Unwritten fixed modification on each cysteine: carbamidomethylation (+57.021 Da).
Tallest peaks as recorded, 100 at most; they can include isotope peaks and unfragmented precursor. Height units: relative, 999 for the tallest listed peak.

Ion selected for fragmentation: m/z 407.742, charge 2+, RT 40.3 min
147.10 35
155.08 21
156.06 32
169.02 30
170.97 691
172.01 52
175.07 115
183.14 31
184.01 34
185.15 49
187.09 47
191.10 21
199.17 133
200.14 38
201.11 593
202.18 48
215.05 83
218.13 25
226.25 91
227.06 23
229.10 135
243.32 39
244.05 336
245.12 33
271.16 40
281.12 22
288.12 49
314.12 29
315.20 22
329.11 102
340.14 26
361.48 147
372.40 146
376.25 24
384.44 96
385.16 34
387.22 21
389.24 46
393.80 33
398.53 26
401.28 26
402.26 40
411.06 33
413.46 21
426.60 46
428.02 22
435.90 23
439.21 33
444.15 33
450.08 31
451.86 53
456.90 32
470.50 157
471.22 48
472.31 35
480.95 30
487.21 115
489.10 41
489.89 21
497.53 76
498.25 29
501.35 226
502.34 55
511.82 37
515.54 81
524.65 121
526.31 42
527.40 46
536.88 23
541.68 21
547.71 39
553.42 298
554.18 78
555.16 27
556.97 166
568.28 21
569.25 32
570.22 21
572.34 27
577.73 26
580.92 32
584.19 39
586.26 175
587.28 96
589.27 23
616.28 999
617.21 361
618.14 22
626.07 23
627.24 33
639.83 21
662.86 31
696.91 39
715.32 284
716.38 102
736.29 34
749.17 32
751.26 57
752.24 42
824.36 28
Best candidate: VVDVNIR
Estimated probability: 0.99
Mods: none | Chemical formula: C35H63N11O11 | Theoretical neutral mass: 813.4709 Da | Intensity explained: 37% | Bond coverage: 6 of 6 | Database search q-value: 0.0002 | Organism: Filifactor alocis | Order not shown by the fragments: none
Peak labels:
m/z 175.07: y1
m/z 288.12: y2
m/z 402.26: y3
m/z 501.35: y4
m/z 616.28: y5
m/z 715.32: y6
m/z 199.17: b2
m/z 314.12: b3
m/z 271.16: y2-NH3
m/z 170.97: a2
m/z 502.34: y4 iso1
m/z 617.21: y5 iso1
m/z 716.38: y6 iso1

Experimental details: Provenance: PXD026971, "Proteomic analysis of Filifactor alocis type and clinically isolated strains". The sample analysed here came from Filifactor alocis. Proteins were digested with trypsin. Precursors were fragmented using HCD; instrument: Orbitrap Fusion. Fragment tolerance: 0.5 m/z.